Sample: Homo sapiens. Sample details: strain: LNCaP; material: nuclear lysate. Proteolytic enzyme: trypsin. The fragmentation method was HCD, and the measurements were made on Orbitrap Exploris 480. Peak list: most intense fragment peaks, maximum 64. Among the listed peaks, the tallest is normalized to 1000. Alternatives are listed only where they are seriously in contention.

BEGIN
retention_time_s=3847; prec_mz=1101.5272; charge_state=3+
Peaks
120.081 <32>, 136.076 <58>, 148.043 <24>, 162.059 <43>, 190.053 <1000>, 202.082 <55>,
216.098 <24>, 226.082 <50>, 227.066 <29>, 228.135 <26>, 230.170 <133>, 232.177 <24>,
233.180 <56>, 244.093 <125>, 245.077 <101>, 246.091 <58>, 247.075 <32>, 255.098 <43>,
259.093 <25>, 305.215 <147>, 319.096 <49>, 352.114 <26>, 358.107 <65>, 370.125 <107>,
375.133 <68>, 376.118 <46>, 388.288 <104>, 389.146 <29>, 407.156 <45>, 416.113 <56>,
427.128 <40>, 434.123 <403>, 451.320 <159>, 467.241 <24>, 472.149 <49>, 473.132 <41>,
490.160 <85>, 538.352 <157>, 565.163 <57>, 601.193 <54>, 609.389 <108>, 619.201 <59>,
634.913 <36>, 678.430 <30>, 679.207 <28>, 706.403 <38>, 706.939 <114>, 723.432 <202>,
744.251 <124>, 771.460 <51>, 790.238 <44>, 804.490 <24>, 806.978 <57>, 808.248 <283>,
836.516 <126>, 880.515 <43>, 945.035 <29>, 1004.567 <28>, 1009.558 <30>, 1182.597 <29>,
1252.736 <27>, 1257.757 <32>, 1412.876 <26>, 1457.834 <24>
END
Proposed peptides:
* (+42.01)-M(+15.99)EDMNEYSNIEEFAEGSK(+304.21)INASK(+304.21) (prob. 99%)
Modifications: acetylation on the N-terminus, oxidation on M1, a TMTpro tag on K18 and a TMTpro tag on K23; Molecular formula: C128[13C]14H222N30[15N]4O51S2; Intensity explained: 85%; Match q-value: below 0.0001; Organism: Homo sapiens; Precursor neutral mass: 3301.560 Da; Order not fixed by the main ion series: Y7-I10
Fragment annotation:
| m/z | ion |
|---|---|
| 451.320 | y1 |
| 538.352 | y2 |
| 609.389 | y3 |
| 723.432 | y4 |
| 836.516 | y5 |
| 634.913 | y6++ |
| 678.430 | y7++ |
| 1412.876 | y8 |
| 706.939 | y8++ |
| 771.460 | y9++ |
| 806.978 | y10++ |
| 880.515 | y11++ |
| 945.035 | y12++ |
| 1009.558 | y13++ |
| 190.053 | b1 |
| 319.096 | b2 |
| 434.123 | b3 |
| 565.163 | b4 |
| 679.207 | b5 |
| 808.248 | b6 |
| 706.403 | y4-NH3 |
| 255.098 | b2-CH4SO |
| 370.125 | b3-CH4SO |
| 416.113 | b3-H2O |
| 744.251 | b6-CH4SO |
| 790.238 | b6-H2O |
| 162.059 | a1 |
| 202.082 | int(SN) |
| 216.098 | int(NE-CO) |
| 226.082 | int(NE-H2O) |
| 227.066 | int(ED-H2O) |
| 228.135 | int(NI) |
| 244.093 | int(NE) |
| 245.077 | int(ED) |
| 246.091 | int(MN) |
| 247.075 | int(DM) |
| 259.093 | int(EE) |
| 358.107 | int(EDM-H2O) |
| 375.133 | int(MNE) |
| 376.118 | int(EDM) |
| 389.146 | int(NEY-H2O) |
| 407.156 | int(NEY) |
| 490.160 | int(EDMN) |
| 120.081 | imm F |
| 136.076 | imm Y |
| 305.215 | intact tag |